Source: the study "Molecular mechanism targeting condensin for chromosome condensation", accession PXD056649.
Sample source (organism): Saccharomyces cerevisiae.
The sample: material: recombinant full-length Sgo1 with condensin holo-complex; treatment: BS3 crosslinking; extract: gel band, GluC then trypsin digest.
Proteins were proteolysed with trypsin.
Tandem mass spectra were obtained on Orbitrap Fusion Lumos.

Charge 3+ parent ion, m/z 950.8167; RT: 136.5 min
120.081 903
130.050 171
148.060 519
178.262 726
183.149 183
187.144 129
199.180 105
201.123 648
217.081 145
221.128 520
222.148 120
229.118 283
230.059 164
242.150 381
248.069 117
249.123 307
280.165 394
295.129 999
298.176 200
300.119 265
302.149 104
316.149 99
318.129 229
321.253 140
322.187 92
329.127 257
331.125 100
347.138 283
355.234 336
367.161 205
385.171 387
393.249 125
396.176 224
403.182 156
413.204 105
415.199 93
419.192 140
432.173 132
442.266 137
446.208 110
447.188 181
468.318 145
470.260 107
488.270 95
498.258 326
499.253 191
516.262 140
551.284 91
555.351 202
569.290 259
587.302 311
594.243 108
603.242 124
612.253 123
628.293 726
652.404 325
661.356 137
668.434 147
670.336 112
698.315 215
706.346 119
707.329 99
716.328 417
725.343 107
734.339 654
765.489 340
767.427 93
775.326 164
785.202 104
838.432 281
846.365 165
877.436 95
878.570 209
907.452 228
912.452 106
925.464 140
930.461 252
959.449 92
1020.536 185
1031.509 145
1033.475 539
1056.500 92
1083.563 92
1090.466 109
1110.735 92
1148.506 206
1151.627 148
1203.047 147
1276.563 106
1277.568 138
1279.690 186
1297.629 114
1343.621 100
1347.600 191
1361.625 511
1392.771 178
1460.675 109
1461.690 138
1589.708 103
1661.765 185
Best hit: DLSSIAM[+15.9949]PVTSNEPISILQLISETFE 99%
Modifications: oxidation on M7
Monoisotopic mass: 2849.4256 Da
Explained intensity: 55%
Bond coverage: 17 of 25
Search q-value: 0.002
Cleavage: one end was not made by the enzyme
Fragment matches: immonium F 120.081, y1-H2O 130.050, y1 148.060, a2 201.123, b2 229.118, internal PVT-H2O 280.165, y2 295.129, internal PVT 298.176, internal SET-H2O 300.119, b3 316.149, internal SET 318.129, internal SNE 331.125, internal ILQ 355.234, b4-H2O 385.171, y3 396.176, b4 403.182, internal AM[+15.9949]PV 415.199, internal TSNE 432.173, internal SILQ 442.266, internal ILQL 468.318, a5 488.270, b5-H2O 498.258, internal PVTSN 499.253, b5 516.262, b6-H2O 569.290, b6 587.302, y5-H2O 594.243, y5 612.253, internal PVTSNE 628.293, internal PISILQ 652.404, a7 706.346, y6-H2O 707.329, b7-H2O 716.328, y6 725.343, b7 734.339, y7 838.432, b9-H2O 912.452, b9 930.461, b10 1031.509, y11 1279.690, b13-CH4SO 1297.629, b13-H2O 1343.621, b13 1361.625, y12 1392.771